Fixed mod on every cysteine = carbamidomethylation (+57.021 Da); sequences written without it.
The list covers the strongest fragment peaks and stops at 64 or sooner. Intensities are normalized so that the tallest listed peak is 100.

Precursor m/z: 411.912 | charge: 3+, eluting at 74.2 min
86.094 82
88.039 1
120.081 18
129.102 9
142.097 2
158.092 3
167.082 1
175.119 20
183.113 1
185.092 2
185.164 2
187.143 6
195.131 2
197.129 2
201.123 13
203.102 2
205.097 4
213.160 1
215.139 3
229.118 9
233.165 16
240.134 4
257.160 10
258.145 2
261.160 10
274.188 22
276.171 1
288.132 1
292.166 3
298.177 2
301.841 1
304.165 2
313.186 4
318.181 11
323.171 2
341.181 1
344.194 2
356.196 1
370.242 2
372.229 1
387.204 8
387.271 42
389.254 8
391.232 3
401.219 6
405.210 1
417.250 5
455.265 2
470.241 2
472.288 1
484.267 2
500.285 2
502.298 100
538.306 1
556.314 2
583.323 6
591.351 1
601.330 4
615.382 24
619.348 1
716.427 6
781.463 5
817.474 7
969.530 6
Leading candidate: LFGVTTLDIVR (confidence 99%)
PTMs: none; Molecular formula: C57H96N14O16; Monoisotopic mass: 1232.7129 Da; Matched intensity: 85%; Bond coverage: 9 of 10; Protein match: Malate dehydrogenase (SMACR_07106, A0A8S8ZPP0); Protein positions: 144-154; Species: Sordaria macrospora; Precursor neutral mass: 1232.714 Da; Stretches of unproven order: L1-F2
Matched peaks: y1 +R 175.119, y2 +V 274.188, y3 +I 387.271, y4 +D 502.298, y5 +L 615.382, y6 +T 716.427, y7 +T 817.474, b2 +LF 261.160, b3 +G 318.181, b4 +V 417.250, b6 +TT 619.348, y1-NH3 158.092, y2-NH3 257.160, y3-NH3 370.242, b5-H2O 500.285, b6-H2O 601.330, a2 233.165, a4 389.254, a6 591.351, VT-H2O internal 183.113, TT-H2O internal 185.092, IV-CO internal 185.164, TL-CO internal 187.143, TL-H2O internal 197.129, VT internal 201.123, TT internal 203.102, FG internal 205.097, IV internal 213.160, TL internal 215.139, LD internal 229.118, GVT-H2O internal 240.134, GVT internal 258.145, FGV internal 304.165, FGVT internal 405.210, imm(L/I) 86.094, imm(D) 88.039, imm(F) 120.081

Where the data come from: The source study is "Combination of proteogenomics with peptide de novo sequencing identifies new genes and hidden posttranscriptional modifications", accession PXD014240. Taxonomy: Sordaria macrospora. Sample details: strain: R19027 (wild type); genotype: wild type; genome: PRJNA391581; material: mycelium; time: 7 days; medium: BMM liquid medium; method: trypsin digestion, pH 8. Protease for the digest: trypsin.